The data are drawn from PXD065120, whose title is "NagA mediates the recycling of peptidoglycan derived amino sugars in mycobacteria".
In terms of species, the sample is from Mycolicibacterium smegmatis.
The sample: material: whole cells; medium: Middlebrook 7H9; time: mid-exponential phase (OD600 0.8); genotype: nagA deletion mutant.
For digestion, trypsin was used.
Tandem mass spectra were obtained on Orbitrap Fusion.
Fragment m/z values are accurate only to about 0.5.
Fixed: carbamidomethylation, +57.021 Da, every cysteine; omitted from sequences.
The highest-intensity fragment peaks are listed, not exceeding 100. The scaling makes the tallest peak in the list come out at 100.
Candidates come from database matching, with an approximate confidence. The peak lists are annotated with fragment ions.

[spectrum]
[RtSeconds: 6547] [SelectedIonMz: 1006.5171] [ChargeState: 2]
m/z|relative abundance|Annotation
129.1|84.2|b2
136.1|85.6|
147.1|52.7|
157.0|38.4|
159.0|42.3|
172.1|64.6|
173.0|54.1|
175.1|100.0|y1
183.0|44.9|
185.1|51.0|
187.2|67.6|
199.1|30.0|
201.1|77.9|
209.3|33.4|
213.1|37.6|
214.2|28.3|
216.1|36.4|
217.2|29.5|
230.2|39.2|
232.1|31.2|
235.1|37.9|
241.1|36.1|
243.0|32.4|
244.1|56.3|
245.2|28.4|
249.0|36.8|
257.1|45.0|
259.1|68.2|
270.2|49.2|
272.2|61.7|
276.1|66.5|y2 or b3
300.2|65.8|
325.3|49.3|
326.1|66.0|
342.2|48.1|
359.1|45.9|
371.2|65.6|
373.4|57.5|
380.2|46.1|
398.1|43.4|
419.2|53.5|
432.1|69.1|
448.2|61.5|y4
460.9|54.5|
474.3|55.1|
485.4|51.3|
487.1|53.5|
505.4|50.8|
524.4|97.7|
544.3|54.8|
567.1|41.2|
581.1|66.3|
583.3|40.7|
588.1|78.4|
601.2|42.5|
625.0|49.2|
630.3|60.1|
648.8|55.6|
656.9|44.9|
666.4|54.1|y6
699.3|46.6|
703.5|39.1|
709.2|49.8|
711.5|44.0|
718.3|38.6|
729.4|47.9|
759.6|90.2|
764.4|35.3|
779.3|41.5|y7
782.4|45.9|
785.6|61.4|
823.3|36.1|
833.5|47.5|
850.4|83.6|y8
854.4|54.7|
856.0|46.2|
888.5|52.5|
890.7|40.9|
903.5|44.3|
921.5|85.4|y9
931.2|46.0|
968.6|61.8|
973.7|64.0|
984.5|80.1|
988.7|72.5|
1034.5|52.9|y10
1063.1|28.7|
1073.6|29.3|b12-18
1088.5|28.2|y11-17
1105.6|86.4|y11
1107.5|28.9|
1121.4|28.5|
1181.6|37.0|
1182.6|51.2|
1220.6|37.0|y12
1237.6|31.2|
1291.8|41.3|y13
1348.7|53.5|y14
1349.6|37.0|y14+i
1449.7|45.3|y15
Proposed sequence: GAFMGVTGADAIAALFAATTR
Conf.: 0.99
Close rivals: nothing close
Elemental formula: C89H142N24O27S
Monoisotopic mass: 2011.0197 Da
Backbone bonds with an ion: 13 of 20
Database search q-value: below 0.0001
From protein: SnoaL-like domain-containing protein (MSMEG_1581, A0QSS2)
Species: Mycolicibacterium smegmatis